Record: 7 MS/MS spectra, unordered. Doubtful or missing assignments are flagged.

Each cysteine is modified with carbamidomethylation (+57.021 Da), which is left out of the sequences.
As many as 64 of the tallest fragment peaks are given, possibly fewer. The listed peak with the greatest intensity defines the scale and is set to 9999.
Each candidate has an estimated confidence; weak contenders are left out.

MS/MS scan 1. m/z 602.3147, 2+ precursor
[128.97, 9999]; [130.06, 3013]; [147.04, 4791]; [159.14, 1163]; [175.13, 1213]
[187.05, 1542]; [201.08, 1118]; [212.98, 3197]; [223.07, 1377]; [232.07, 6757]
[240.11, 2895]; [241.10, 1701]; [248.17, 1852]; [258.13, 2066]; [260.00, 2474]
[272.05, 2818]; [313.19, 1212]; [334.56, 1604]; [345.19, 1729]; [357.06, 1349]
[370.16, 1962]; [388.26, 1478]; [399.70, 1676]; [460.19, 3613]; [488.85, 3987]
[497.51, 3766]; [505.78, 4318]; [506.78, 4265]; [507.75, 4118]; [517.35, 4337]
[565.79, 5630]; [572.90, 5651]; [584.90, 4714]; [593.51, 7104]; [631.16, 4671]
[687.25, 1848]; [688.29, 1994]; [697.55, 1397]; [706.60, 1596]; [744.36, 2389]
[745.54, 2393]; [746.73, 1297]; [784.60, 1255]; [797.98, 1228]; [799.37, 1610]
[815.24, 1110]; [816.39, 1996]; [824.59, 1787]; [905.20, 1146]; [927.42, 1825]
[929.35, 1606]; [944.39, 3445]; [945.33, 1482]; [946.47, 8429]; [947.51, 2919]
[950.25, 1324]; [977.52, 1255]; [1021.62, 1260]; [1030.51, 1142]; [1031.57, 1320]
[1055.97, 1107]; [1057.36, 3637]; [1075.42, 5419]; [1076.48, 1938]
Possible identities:
#1 KESDLN[+0.9840]GAQIK - high
What each peak is: 147.04 -> y(1) | 260.00 -> y(2) | 388.26 -> y(3) | 631.16 -> y(6) | 744.36 -> y(7) | 946.47 -> y(9) | 1075.42 -> y(10) | 258.13 -> b(2) | 345.19 -> b(3) | 460.19 -> b(4) | 688.29 -> b(6) | 816.39 -> b(8) | 944.39 -> b(9) | 1057.36 -> b(10) | 128.97 -> y(1)-H2O | 370.16 -> y(3)-H2O | 929.35 -> y(9)-NH3 | 240.11 -> b(2)-H2O | 799.37 -> b(8)-NH3 | 927.42 -> b(9)-NH3 | 593.51 -> precursor-H2O 2+ | 945.33 -> b(9) isotope | 947.51 -> y(9) isotope | 1076.48 -> y(10) isotope

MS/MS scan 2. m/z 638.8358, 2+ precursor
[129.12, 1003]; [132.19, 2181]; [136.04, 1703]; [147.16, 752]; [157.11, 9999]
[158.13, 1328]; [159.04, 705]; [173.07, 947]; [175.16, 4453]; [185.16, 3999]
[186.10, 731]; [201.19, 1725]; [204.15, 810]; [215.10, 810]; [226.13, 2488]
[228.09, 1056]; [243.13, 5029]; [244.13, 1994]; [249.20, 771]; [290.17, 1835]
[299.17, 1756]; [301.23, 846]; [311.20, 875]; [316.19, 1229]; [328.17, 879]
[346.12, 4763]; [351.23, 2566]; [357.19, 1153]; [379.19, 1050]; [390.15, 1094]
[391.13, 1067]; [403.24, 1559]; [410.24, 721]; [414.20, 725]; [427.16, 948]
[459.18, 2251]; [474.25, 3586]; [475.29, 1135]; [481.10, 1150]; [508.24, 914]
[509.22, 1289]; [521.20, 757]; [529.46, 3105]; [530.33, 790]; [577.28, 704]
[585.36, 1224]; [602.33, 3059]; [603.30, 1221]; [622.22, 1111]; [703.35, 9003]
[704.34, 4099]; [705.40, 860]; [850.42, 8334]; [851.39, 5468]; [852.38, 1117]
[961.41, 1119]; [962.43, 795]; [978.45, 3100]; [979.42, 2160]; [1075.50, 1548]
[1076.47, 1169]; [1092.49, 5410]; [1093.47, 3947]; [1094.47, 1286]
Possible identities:
#1 AINQFTQALDR - very high
What each peak is: 175.16 -> y(1) | 290.17 -> y(2) | 403.24 -> y(3) | 474.25 -> y(4) | 602.33 -> y(5) | 703.35 -> y(6) | 850.42 -> y(7) | 978.45 -> y(8) | 1092.49 -> y(9) | 185.16 -> b(2) | 299.17 -> b(3) | 427.16 -> b(4) | 1075.50 -> y(9)-NH3 | 410.24 -> b(4)-NH3 | 157.11 -> a(2) or y(1)-H2O | 475.29 -> y(4) isotope | 603.30 -> y(5) isotope | 704.34 -> y(6) isotope | 851.39 -> y(7) isotope | 979.42 -> y(8) isotope | 1076.47 -> y(9)-NH3 isotope | 1093.47 -> y(9) isotope

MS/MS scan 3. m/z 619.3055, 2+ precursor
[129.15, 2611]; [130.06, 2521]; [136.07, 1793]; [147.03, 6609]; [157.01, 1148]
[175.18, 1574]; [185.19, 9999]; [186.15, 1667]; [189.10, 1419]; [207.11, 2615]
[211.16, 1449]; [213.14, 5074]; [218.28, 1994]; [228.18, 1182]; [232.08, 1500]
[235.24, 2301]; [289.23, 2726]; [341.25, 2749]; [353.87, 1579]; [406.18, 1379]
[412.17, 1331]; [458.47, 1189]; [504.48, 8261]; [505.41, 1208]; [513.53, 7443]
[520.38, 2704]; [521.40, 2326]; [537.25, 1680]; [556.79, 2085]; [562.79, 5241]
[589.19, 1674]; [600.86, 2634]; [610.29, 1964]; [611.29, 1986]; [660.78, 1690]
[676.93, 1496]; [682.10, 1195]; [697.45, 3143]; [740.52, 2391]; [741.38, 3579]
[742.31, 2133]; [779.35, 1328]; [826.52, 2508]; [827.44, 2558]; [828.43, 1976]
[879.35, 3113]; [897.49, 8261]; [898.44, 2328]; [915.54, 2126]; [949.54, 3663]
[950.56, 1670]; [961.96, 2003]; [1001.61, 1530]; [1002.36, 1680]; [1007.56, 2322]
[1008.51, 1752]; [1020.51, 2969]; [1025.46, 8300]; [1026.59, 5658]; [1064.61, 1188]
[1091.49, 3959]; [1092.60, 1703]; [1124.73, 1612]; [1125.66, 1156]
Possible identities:
#1 IVQAEGEAEAAK with a sodium ion in place of a proton (+21.982 Da) (unlocalised) - high
What each peak is: 147.03 -> y(1) | 218.28 -> y(2) | 289.23 -> y(3) | 826.52 -> y(8) | 897.49 -> y(9) | 1025.46 -> y(10) | 513.53 -> y(10) 2+ | 562.79 -> y(11) 2+ | 213.14 -> b(2) | 341.25 -> b(3) | 412.17 -> b(4) | 949.54 -> b(9) | 1020.51 -> b(10) | 1091.49 -> b(11) | 129.15 -> y(1)-H2O | 185.19 -> a(2) | 610.29 -> precursor-H2O 2+ | 898.44 -> y(9) isotope | 950.56 -> b(9) isotope | 1026.59 -> y(10) isotope | 1092.60 -> b(11) isotope

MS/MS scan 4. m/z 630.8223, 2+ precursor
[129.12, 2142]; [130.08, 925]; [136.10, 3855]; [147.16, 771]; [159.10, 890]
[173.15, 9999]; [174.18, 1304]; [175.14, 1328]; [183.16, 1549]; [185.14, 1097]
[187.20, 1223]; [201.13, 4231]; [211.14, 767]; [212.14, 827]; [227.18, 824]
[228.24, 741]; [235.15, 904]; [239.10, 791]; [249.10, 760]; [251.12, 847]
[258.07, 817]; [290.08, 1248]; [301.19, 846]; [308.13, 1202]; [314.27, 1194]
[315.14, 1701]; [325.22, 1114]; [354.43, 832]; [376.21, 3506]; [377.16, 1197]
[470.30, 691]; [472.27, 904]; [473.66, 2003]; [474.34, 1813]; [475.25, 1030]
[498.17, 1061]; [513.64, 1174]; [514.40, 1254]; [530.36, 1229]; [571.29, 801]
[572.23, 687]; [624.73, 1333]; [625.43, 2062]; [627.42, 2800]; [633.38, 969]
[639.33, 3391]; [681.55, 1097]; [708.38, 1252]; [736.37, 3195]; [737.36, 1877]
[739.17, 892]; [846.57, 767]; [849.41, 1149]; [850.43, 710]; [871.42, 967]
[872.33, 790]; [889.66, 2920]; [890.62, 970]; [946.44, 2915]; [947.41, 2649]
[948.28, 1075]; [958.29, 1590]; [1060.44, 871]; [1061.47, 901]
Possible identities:
#1 SINPLGGFVHYG - very high
What each peak is: 239.10 -> y(2) | 376.21 -> y(3) | 475.25 -> y(4) | 736.37 -> y(7) | 849.41 -> y(8) | 946.44 -> y(9) | 1060.44 -> y(10) | 201.13 -> b(2) | 315.14 -> b(3) | 639.33 -> b(7) | 183.16 -> b(2)-H2O | 173.15 -> a(2) | 136.10 -> imm Y | 377.16 -> y(3) isotope | 737.36 -> y(7) isotope | 850.43 -> y(8) isotope

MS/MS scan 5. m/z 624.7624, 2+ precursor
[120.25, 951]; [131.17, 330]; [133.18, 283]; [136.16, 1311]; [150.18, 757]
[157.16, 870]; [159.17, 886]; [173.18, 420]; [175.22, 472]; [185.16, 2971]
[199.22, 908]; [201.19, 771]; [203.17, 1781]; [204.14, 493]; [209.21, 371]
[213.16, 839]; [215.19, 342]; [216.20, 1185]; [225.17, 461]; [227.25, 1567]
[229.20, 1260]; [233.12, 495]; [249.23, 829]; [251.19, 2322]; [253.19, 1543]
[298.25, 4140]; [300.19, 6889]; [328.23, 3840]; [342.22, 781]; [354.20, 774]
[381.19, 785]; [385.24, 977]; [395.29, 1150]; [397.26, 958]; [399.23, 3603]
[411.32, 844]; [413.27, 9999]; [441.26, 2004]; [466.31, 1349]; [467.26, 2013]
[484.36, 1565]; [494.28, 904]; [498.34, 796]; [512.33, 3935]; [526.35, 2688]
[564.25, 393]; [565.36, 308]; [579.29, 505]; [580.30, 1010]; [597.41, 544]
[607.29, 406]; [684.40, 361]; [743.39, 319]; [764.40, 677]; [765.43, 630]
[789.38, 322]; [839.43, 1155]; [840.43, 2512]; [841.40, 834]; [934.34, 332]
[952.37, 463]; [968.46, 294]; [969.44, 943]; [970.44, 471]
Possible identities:
#1 TGGMAFHSYFM - low
What each peak is: 150.18 -> y(1) | 159.17 -> b(2) | 216.20 -> b(3) | 789.38 -> b(8) | 395.29 -> b(8) 2+ | 952.37 -> b(9) | 934.34 -> b(9)-H2O | 131.17 -> a(2) | 120.25 -> imm F | 136.16 -> imm Y

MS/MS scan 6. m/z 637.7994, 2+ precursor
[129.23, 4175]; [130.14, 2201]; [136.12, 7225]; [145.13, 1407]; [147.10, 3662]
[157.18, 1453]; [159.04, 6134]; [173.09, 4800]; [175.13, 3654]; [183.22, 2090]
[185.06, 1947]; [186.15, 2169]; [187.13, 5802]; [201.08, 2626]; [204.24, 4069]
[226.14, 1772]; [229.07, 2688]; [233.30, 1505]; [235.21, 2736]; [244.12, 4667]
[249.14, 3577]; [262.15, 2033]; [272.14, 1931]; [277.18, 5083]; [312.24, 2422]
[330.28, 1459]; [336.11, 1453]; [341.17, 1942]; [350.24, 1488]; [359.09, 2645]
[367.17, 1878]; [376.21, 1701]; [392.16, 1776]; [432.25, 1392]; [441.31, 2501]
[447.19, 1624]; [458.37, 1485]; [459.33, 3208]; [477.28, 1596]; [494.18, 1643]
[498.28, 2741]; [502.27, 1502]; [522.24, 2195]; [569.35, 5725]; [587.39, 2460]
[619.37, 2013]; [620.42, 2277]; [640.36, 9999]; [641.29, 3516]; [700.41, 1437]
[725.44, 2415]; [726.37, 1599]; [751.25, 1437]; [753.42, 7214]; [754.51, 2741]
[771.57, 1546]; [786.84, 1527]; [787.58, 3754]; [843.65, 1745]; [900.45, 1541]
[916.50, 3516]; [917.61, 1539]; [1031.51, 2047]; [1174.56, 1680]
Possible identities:
#1 GDADYLAAWHR - very high
What each peak is: 175.13 -> y(1) | 312.24 -> y(2) | 498.28 -> y(3) | 569.35 -> y(4) | 640.36 -> y(5) | 753.42 -> y(6) | 916.50 -> y(7) | 1031.51 -> y(8) | 173.09 -> b(2) | 244.12 -> b(3) | 359.09 -> b(4) | 522.24 -> b(5) | 157.18 -> y(1)-H2O | 226.14 -> b(3)-H2O | 341.17 -> b(4)-H2O | 145.13 -> a(2) | 494.18 -> a(5) | 136.12 -> imm Y | 159.04 -> imm W | 641.29 -> y(5) isotope | 754.51 -> y(6) isotope | 917.61 -> y(7) isotope

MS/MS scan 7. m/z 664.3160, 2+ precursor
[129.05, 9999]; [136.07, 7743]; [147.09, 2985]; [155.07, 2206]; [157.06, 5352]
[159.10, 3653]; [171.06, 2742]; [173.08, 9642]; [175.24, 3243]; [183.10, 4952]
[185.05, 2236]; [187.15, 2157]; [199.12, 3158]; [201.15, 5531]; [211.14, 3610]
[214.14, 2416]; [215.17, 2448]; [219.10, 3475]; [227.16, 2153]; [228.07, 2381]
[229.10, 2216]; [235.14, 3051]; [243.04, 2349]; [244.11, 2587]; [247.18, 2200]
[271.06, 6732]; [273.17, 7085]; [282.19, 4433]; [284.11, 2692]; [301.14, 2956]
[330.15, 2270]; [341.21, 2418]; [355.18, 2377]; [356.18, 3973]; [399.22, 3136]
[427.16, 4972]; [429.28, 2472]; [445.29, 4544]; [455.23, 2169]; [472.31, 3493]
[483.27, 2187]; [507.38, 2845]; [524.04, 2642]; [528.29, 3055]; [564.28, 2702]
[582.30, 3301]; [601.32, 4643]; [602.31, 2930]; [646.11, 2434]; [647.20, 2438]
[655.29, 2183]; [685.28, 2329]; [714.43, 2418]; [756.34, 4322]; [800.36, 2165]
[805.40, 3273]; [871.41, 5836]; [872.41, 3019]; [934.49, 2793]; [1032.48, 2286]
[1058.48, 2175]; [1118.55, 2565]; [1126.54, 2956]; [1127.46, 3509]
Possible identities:
#1 GVNWAAFHPTMP - very high
What each peak is: 247.18 -> y(2) | 445.29 -> y(4) | 582.30 -> y(5) | 800.36 -> y(7) | 871.41 -> y(8) | 157.06 -> b(2) | 271.06 -> b(3) | 528.29 -> b(5) | 330.15 -> y(3)-H2O | 564.28 -> y(5)-H2O | 129.05 -> a(2) | 243.04 -> a(3) | 429.28 -> a(4) | 655.29 -> precursor-H2O 2+ | 159.10 -> imm W | 872.41 -> y(8) isotope

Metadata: The sample analysed here came from Homo sapiens. The protein sample was treated with trypsin for digestion. Data were collected on Orbitrap Fusion Lumos. Fragments were measured at unit resolution, so match them within 0.5 m/z.